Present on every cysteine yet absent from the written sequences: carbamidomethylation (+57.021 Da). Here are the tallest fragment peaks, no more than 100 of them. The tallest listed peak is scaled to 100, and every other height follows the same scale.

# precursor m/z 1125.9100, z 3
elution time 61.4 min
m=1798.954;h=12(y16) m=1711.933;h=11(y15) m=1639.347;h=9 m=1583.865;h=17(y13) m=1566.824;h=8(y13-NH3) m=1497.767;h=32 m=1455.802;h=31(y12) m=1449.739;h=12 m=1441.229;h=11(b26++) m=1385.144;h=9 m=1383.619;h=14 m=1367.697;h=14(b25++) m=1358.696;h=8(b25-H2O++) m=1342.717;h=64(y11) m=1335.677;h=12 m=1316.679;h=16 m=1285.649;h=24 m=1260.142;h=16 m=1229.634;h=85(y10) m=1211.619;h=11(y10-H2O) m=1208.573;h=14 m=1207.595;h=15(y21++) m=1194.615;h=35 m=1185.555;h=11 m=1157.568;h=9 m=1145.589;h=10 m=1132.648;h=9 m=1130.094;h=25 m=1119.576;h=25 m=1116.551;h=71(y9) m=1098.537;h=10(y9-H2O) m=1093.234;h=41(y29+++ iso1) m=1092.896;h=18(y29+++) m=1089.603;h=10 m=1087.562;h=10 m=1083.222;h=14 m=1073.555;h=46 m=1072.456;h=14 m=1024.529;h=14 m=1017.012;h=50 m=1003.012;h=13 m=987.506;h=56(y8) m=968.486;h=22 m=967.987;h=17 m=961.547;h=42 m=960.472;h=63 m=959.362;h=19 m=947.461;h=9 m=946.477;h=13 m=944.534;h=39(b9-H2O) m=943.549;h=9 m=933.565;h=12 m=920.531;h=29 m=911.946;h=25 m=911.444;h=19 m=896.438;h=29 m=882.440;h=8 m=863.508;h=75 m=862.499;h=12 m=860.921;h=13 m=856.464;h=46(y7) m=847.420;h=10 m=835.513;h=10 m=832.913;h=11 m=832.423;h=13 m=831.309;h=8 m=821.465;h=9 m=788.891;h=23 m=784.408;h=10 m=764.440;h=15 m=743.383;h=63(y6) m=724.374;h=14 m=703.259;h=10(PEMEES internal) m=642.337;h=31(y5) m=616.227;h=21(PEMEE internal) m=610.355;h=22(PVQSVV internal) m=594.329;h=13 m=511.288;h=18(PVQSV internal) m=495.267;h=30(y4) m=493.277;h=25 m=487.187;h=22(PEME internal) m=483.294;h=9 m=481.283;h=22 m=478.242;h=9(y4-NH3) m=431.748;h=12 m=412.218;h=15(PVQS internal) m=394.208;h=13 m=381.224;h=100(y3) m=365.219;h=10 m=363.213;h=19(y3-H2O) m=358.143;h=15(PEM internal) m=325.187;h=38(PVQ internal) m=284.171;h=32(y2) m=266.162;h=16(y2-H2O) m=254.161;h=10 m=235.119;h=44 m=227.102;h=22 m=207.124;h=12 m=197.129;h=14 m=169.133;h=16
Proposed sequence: [Acetyl]-GPRPVQSVVPEMEESGAQLLLEMLTFNPHK, 99%
Explained intensity: 46%
Backbone bonds with an ion: 16 of 29
Protein: Cyclin-dependent kinase 4 (CDK4, P11802)
Location: 253-282
Organism: Homo sapiens

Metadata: The biological material was derived from Homo sapiens. Protease: trypsin. MS2 fragmentation method: HCD.